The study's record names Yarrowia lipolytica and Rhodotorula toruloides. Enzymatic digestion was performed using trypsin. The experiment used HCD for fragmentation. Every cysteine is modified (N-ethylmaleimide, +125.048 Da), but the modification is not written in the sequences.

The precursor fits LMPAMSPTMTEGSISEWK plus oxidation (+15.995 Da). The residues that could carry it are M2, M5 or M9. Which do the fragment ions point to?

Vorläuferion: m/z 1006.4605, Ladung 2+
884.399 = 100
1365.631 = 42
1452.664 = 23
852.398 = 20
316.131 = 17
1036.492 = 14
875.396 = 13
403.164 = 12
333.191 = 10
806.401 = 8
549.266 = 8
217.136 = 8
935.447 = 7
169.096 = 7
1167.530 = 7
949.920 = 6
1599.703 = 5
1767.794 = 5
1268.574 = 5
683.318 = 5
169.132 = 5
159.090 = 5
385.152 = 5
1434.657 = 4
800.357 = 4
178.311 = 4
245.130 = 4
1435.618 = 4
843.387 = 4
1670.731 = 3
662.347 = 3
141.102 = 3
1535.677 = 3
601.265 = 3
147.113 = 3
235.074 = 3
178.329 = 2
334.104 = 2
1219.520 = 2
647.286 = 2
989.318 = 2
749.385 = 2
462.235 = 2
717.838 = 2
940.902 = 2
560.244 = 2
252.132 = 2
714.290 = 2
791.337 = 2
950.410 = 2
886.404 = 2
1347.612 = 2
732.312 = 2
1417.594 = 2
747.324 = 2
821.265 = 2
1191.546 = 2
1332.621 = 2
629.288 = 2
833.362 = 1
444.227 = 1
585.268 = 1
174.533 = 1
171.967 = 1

y16++ at 884.399, y14 at 1599.703 and y16 at 1767.794 can be explained by M5 but not by M2. y10 at 1167.530, y12 at 1365.631 and y13 at 1452.664: consistent with M5, not with M9. Localized to M5: LMPAM[Oxidation]SPTMTEGSISEWK.

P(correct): 99%
Ions assigned:
141.102,internal PA-CO
147.113,y1
159.090,Imm-W
169.096,internal PA
217.136,a2
235.074,internal M[Oxidation]S
245.130,b2
316.131,internal EW
333.191,y2
403.164,internal PAM[Oxidation]S
444.227,y3-H2O
462.235,y3
549.266,y4
601.265,internal PAM[Oxidation]SPT
647.286,b6
662.347,y5
683.318,y12++
717.838,y13-H2O++
749.385,y6
791.337,y14-H2O++
800.357,y14++
806.401,y7
852.398,y16-CH4SO++
875.396,y16-H2O++
884.399,y16++
935.447,y8
940.902,y17-H2O++
949.920,y17++
1036.492,y9
1167.530,y10
1268.574,y11
1347.612,y12-H2O
1365.631,y12
1434.657,y13-H2O
1435.618,y13-NH3
1452.664,y13
1599.703,y14
1670.731,y15
1767.794,y16